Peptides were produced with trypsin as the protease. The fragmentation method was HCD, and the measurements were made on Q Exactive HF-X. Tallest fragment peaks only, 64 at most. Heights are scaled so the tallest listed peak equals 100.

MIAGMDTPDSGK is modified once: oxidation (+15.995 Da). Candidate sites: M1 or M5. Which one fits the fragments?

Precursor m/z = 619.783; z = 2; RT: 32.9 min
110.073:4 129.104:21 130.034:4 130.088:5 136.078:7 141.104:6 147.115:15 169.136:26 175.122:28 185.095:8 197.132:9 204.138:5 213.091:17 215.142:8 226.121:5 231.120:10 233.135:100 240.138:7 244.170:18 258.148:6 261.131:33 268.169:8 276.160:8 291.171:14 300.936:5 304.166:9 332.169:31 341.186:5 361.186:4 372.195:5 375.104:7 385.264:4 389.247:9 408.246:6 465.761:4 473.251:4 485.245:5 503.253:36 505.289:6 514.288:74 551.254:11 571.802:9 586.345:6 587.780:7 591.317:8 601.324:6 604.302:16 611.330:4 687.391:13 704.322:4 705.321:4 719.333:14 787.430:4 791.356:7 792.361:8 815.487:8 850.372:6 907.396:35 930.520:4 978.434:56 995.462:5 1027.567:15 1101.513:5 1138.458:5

The assignment to M1 agrees with b2 at 261.131, y9 at 907.396 and y10 at 978.434, while the assignment to M5 does not. Answer: M1 (M[+15.9949]IAGMDTPDSGK).

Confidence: 0.99
Explained peaks: [(129.10, "y1-H2O"), (130.09, "y1-NH3"), (147.12, "y1"), (185.10, "PD-CO internal"), (197.13, "b2-CH4SO"), (204.14, "y2"), (213.09, "PD internal"), (233.14, "a2"), (261.13, "b2"), (268.17, "b3-CH4SO"), (291.17, "y3"), (332.17, "b3"), (485.25, "y5-H2O"), (503.25, "y5"), (587.78, "precursor-CH4SO²⁺"), (604.30, "y6"), (719.33, "y7"), (850.37, "y8"), (907.40, "y9"), (978.43, "y10")]